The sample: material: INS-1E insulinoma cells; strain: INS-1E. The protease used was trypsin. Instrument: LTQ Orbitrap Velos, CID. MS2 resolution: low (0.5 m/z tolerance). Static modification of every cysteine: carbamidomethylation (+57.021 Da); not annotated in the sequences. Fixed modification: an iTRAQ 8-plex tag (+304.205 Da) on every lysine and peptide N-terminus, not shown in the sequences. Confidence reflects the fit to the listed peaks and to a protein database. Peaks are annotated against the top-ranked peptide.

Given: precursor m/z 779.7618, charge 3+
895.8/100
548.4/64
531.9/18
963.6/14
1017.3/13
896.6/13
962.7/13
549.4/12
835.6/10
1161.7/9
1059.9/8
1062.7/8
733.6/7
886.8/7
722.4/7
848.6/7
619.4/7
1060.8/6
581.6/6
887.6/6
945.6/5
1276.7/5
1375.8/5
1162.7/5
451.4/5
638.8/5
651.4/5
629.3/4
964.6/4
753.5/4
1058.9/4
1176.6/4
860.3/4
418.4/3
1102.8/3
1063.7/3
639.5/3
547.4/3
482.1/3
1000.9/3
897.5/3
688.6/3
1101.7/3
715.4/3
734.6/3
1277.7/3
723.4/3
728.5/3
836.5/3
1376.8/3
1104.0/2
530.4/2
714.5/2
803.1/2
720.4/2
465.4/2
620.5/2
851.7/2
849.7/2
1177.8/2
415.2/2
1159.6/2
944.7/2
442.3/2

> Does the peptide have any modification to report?
No modification to report.

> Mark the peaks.
mz,ion
451.4,y1+ +K
548.4,y2+ +P
619.4,y3+ +A
733.6,y4+ +N
848.6,y5+ +D
962.7,y6+ +N
1176.6,y8+ +DV
465.4,b1+ +C
651.4,b3+ +SV
722.4,b4+ +A
835.6,b5+ +I
963.6,b6+ +Q
1062.7,b7+ +V
1161.7,b8+ +V
1276.7,b9+ +D
1375.8,b10+ +V
895.8,b14++
530.4,y2-H2O+
1159.6,y8-NH3+
549.4,y2+ isotope
620.5,y3+ isotope
723.4,b4+ isotope
734.6,y4+ isotope
836.5,b5+ isotope
849.7,y5+ isotope
964.6,b6+ isotope
1063.7,b7+ isotope
1162.7,b8+ isotope
1177.8,y8+ isotope
1277.7,b9+ isotope
1376.8,b10+ isotope

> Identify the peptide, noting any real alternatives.
- CSVAIQVVDVNDNAPK (prob. 99%)